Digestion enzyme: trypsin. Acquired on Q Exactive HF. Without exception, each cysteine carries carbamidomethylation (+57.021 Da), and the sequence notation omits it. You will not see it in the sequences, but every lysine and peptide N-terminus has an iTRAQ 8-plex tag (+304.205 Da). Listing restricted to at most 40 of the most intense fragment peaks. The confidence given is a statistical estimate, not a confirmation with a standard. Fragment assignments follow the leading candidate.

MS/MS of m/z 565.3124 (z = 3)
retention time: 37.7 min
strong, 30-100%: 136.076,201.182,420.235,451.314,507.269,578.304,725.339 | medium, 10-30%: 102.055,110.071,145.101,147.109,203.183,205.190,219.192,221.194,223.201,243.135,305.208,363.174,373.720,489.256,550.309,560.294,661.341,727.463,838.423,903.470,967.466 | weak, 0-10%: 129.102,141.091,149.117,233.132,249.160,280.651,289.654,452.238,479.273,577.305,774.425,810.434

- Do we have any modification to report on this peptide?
  Yes. On the peptide: oxidation on M4.

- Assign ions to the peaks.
  451.314 [y1 +K], 727.463 [y3 +YL], 420.235 [b1 +D], 507.269 [b2 +S], 578.304 [b3 +A], 725.339 [b4 +M[Oxidation]], 838.423 [b5 +L], 967.466 [b6 +E], 489.256 [b2-H2O], 560.294 [b3-H2O], 661.341 [b4-CH4SO], 774.425 [b5-CH4SO], 903.470 [b6-CH4SO], 479.273 [a2], 550.309 [a3], 810.434 [a5], 243.135 [LE internal], 102.055 [imm E], 136.076 [imm Y], 305.208 [whole tag]

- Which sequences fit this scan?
  DSAM[Oxidation]LEYLK, secure